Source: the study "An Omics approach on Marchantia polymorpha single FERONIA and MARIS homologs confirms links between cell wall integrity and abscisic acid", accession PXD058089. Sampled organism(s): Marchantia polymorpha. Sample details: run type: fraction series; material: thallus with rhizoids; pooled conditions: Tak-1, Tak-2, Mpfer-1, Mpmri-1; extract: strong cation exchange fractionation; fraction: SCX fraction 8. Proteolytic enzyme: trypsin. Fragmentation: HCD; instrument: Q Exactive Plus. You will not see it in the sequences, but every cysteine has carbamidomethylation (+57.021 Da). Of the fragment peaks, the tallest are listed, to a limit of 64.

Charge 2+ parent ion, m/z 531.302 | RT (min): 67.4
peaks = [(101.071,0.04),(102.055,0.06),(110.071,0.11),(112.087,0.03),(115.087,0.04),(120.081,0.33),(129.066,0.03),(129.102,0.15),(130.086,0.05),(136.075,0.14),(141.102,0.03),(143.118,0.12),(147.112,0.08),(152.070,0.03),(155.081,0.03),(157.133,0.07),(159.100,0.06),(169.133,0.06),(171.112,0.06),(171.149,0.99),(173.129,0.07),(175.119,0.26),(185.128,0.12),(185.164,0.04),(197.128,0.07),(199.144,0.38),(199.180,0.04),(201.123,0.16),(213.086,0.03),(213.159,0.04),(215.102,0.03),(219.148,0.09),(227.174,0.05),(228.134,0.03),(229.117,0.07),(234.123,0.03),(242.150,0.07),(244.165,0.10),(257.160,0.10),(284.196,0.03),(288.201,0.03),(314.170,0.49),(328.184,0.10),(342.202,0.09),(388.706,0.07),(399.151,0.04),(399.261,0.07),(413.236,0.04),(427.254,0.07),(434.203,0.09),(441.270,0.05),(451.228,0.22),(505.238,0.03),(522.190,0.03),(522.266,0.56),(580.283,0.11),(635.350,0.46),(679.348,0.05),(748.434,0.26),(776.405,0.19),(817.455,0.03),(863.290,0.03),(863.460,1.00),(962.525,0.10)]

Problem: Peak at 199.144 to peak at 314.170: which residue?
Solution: Observed 115.026, residue mass 115.027, matched to aspartate (D).

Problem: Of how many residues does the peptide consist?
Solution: The peptide has 9 residues.

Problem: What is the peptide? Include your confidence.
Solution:
  VVDLVVDFR [probable]

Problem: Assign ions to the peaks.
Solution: 112.087 R-NH3 immonium, 120.081 F immonium, 171.149 a2, 175.119 y1, 185.164 int(LV-CO), 199.144 b2, 201.123 int(DL-CO), 213.159 int(LV), 215.102 int(VD), 229.117 int(DL), 314.170 b3, 328.184 int(VDL), 399.261 a4, 427.254 b4, 635.350 y5, 748.434 y6, 863.460 y7, 962.525 y8

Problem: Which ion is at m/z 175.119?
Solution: Identity of m/z 175.119: y1 - the last residue (R), charge 1+.

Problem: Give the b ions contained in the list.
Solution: b2, b3 and b4.

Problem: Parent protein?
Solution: Uncharacterized protein (AXG93_2121s1150, A0A176WDJ5), residues 18 to 26.

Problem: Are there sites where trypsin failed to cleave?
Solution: No missed cleavages.